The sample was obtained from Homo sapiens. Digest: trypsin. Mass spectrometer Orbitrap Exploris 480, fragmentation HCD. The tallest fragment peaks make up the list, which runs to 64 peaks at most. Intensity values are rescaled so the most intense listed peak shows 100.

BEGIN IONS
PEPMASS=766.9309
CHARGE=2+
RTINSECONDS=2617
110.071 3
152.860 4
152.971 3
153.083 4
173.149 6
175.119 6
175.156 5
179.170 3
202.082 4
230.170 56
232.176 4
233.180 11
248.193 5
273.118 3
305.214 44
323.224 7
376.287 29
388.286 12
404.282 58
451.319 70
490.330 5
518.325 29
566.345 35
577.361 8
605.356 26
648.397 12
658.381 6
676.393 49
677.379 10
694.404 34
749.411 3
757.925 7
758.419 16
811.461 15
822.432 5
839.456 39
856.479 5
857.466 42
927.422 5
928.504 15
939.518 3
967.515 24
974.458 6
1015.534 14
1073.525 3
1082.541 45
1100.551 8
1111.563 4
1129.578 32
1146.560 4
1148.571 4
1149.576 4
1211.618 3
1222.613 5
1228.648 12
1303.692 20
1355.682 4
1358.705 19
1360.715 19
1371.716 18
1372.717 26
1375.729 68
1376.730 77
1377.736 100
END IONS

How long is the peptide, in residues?
A total of 8 residues.

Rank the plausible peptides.
1. (tmtpro)-VNSAYQDK(tmtpro) | confident, 99%

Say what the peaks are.
202.082: internal NS
273.118: internal NSA
305.214: tag ion
376.287: a1
404.282: b1
451.319: y1
490.330: a2
518.325: b2
566.345: y2
577.361: a3
605.356: b3
648.397: a4
658.381: b4-H2O
676.393: b4
677.379: y3-NH3
694.404: y3
757.925: prec-H2O^2
758.419: prec-NH3^2
811.461: a5
822.432: b5-NH3
839.456: b5
857.466: y4
928.504: y5
939.518: a6
967.515: b6
1015.534: y6
1082.541: b7
1111.563: y7-H2O
1129.578: y7

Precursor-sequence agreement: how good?
The theoretical m/z is 766.9319, which gives an error of -1.2 ppm.